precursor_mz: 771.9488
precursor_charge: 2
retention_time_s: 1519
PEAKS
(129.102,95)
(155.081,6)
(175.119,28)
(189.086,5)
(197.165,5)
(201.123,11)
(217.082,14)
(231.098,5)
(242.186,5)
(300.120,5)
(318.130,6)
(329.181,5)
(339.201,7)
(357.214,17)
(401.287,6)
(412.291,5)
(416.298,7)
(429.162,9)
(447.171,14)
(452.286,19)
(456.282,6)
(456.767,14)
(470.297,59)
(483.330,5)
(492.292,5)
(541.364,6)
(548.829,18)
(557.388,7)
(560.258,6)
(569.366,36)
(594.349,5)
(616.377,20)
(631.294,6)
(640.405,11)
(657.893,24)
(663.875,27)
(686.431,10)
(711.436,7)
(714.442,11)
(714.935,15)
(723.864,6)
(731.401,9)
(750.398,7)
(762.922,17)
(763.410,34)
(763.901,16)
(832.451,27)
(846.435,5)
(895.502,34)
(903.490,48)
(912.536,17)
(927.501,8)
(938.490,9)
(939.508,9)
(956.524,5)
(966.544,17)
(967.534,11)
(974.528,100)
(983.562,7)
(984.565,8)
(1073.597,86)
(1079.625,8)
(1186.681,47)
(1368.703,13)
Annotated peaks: 416.298 -> y3, 616.377 -> y5, 731.401 -> y6, 832.451 -> y7, 903.490 -> y8, 974.528 -> y9, 1073.597 -> y10, 1186.681 -> y11, 657.893 -> y12²⁺, 714.442 -> y13²⁺, 357.214 -> b3, 470.297 -> b4, 569.366 -> b5, 640.405 -> b6, 711.436 -> b7, 129.102 -> y1-H2O, 242.186 -> y2-H2O, 956.524 -> y9-H2O, 339.201 -> b3-H2O, 452.286 -> b4-H2O, 201.123 -> a2, 412.291 -> internal-KLVA
Suggested sequence: DLKLVAATDAERLK
Confidence: almost certain, 99%
Lower-ranked matches: none in contention
Elemental formula: C67H119N19O22
Calculated monoisotopic mass: 1541.8777 Da
Cleavages seen: 10 of 13
Protein: Uncharacterized protein (Amuc_1473, B2UL22)
Residues: 300-313
Organism: Akkermansia muciniphila
Residues the ladder does not order: A10-E11, R12-K14
Probable co-eluting peptide: SETELAPEERLLR/2 at m/z 771.91, with 175.119 -> y1, 217.082 -> b2, 318.130 -> b3, 401.287 -> y3, 447.171 -> b4, 557.388 -> y4, 560.258 -> b5, 631.294 -> b6, 686.431 -> y5, 983.562 -> y8, 1368.703 -> b12

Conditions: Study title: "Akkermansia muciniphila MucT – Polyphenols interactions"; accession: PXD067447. Sample organism: Akkermansia muciniphila ATCC BAA-835. Experimental condition: strain: MucT (ATCC BAA-835); material: cells; medium: basal medium; treatment: vehicle control; time: 21 h. Proteolysis: trypsin. Instrument: Orbitrap Exploris 480, HCD.